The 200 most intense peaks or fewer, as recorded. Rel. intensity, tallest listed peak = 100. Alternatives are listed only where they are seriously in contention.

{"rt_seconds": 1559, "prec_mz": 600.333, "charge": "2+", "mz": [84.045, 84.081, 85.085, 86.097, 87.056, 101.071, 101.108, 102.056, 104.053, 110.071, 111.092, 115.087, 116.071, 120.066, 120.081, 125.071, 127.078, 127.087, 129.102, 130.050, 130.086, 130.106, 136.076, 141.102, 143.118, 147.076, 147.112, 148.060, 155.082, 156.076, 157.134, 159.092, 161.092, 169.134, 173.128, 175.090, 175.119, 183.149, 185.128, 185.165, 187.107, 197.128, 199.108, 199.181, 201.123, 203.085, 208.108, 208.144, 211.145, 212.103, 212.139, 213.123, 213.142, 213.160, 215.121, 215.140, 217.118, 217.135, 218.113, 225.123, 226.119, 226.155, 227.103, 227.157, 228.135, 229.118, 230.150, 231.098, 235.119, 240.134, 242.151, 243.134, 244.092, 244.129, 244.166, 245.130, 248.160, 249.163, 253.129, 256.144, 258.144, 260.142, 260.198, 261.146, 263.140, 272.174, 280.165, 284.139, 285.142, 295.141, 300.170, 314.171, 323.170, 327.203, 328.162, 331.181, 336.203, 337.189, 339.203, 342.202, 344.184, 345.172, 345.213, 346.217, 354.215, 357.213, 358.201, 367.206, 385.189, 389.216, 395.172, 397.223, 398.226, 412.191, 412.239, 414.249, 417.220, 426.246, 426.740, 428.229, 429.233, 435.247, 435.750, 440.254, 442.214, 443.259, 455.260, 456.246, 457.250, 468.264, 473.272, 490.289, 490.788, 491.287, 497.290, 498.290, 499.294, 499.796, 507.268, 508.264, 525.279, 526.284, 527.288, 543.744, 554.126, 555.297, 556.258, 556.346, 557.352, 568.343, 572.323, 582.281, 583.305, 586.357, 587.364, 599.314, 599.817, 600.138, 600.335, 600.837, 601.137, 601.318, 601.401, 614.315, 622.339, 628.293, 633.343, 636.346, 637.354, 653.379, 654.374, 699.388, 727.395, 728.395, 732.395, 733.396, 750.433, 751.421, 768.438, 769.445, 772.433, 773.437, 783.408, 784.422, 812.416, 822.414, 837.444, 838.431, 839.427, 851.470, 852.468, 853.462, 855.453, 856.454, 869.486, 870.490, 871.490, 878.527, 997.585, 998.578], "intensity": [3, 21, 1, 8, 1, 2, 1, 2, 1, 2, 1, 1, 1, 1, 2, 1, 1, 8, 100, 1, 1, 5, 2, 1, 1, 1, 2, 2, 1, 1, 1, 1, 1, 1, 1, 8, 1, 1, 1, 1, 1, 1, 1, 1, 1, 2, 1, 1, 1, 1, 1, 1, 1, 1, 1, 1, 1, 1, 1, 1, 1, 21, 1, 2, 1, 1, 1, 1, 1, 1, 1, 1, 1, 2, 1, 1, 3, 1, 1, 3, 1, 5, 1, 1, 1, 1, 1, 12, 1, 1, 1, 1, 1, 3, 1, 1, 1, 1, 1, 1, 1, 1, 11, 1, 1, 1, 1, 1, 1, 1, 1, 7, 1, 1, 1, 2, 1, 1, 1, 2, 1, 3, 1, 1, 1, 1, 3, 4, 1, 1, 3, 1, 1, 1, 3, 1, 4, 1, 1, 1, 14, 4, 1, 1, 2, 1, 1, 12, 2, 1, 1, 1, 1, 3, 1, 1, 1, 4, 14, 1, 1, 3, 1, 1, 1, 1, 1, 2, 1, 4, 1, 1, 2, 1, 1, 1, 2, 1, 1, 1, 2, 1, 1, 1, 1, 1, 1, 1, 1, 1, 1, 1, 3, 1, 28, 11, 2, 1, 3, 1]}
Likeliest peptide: AMKPWIQPKT (prob. 0.99)
Elemental formula: C56H90N14O13S; Calculated mass: 1198.6533 Da; Bonds covered: 8 of 9; Source protein: Alpha-S2-casein (CSN1S2, P02663); Peptide ends: one end was not made by the enzyme; Order not fixed by the main ion series: A1-M2
Marked peaks:
120.066 → y1
248.160 → y2
345.213 → y3
473.272 → y4
586.357 → y5
772.433 → y6
869.486 → y7
435.247 → y7^2
997.585 → y8
499.294 → y8^2
203.085 → b2
331.181 → b3
428.229 → b4
614.315 → b5
727.395 → b6
855.453 → b7
102.056 → y1-18
230.150 → y2-18
327.203 → y3-18
455.260 → y4-18
456.246 → y4-17
568.343 → y5-18
851.470 → y7-18
426.246 → y7-18^2
490.289 → y8-18^2
837.444 → b7-18
838.431 → b7-17
175.090 → a2
600.335 → p^2
339.203 → internal IQP
354.215 → internal QPK
397.223 → internal PWI
525.279 → internal PWIQ
750.433 → internal PWIQPK
84.045 → Q-17 immonium
84.081 → K-17 immonium
86.097 → L/I immonium
101.071 → Q immonium
101.108 → K immonium
104.053 → M immonium
159.092 → W immonium
85.085 → K-17 immonium iso1
249.163 → y2 iso1
346.217 → y3 iso1
398.226 → internal PWI iso1
429.233 → b4 iso1
435.750 → y7^2 iso1
457.250 → y4-17 iso1
490.788 → y8-18^2 iso1
491.287 → y8-18^2 iso2
499.796 → y8^2 iso1
526.284 → internal PWIQ iso1
527.288 → internal PWIQ iso2
587.364 → y5 iso1
600.837 → p^2 iso1
728.395 → b6 iso1
773.437 → y6 iso1
839.427 → b7-17 iso1
852.468 → y7-18 iso1
856.454 → b7 iso1
870.490 → y7 iso1
871.490 → y7 iso2

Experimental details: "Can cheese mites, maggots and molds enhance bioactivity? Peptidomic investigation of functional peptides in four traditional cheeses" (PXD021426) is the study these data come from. The study covers Bos taurus and Ovis aries. Conditions of this sample: material: cheese; extract: water extract, Folch upper phase, C18 SPE peptides. Digest: trypsin. The instrument used was Q Exactive.